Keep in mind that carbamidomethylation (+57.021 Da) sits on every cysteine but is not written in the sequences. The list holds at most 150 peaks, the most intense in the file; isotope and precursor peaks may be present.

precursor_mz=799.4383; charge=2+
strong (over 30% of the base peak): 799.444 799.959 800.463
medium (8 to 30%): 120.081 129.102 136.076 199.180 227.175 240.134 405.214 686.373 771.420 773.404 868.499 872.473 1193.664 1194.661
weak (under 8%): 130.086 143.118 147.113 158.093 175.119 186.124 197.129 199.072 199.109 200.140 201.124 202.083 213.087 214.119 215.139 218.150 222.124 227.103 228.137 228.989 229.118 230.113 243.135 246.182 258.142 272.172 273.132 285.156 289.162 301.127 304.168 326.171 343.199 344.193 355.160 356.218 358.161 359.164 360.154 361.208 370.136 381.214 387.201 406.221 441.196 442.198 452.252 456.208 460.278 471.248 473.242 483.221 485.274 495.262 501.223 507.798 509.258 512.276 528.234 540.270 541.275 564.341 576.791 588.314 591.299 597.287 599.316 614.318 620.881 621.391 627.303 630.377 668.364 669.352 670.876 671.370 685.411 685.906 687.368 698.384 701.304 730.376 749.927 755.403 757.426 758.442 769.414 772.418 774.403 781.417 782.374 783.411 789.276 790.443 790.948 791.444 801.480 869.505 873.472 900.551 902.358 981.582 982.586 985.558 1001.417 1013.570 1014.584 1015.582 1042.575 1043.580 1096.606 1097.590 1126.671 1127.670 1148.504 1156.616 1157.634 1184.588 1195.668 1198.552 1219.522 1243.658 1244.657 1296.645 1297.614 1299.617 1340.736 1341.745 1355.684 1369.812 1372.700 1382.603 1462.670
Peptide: EKFPDLPVNALAQR
Posterior probability: 0.90
Molecular formula: C72H116N20O21
Monoisotopic mass: 1596.8624 Da
Intensity explained: 31%
Cleavages seen: 6 of 13
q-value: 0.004
Observed mass: 1596.862 Da
What each peak is:
120.08 imm. F
158.09 y1-NH3
175.12 y1
240.13 b2-H2O
258.14 b2
285.16 int VNA
326.17 int PDL
360.15 int FPD
387.20 b3-H2O
405.21 b3
406.22 b3 isotope
473.24 int FPDL
670.88 y12^2+
730.38 b6
799.44 parent^2+
868.50 y8
869.51 y8 isotope
981.58 y9
982.59 y9 isotope
1096.61 y10
1193.66 y11
1194.66 y11 isotope
1195.67 y11 2nd isotope
1340.74 y12
1341.75 y12 isotope
Further peaks fit a co-eluting peptide: LLESNGIVSPEVDVK (2+), giving y1 147.11, b2 227.18, y2 246.18, b3 356.22, y3 361.21, y4 460.28, b6 614.32, y6 686.37, y7 773.40, y8 872.47, y9 985.56, y10 1042.58, y11 1156.62, y12 1243.66, y13 1372.70

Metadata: Experimental condition: organism: Metallosphaera javensis; material: whole cells; treatment: none (host monoculture). Digested with trypsin. Instrument: Orbitrap Exploris 480, HCD.